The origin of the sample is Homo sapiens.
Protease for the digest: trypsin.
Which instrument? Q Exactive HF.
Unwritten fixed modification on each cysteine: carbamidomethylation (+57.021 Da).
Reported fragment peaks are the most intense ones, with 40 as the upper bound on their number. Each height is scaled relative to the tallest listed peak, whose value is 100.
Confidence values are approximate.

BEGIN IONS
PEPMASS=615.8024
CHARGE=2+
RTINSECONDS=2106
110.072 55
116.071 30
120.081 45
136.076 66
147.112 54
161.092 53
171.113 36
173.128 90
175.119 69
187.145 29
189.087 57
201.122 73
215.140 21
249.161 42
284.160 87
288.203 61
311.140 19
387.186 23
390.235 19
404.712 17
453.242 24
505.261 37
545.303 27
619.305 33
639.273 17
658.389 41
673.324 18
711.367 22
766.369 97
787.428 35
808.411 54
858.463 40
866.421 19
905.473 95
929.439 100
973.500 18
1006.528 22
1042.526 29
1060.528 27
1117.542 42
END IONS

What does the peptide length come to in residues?
It contains 10 residues.

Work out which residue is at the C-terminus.
Lysine, symbol K.

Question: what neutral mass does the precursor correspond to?
From (m/z − 1.00728) × 2 we get 1229.590 Da.

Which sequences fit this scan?
  STLYFNTQEK (99%)

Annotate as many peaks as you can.
ion	m/z
imm F	120.081
imm Y	136.076
y1	147.112
a2	161.092
b2	189.087
b3-H2O	284.160
y3-NH3	387.186
y4	505.261
y5	619.305
y6	766.369
y7	929.439
y8	1042.526

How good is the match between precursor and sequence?
Calculated m/z 615.8037 implies an error of -2.1 ppm.

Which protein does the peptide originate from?
GPI alpha-1,2-mannosyltransferase 3 (PIGB, Q92521), residues 39 to 48.

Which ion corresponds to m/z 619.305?
mz=619.305; ion=y5; description=the last 5 residues (NTQEK), charge 1+

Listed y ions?
y1, y4, y5, y6, y7 and y8.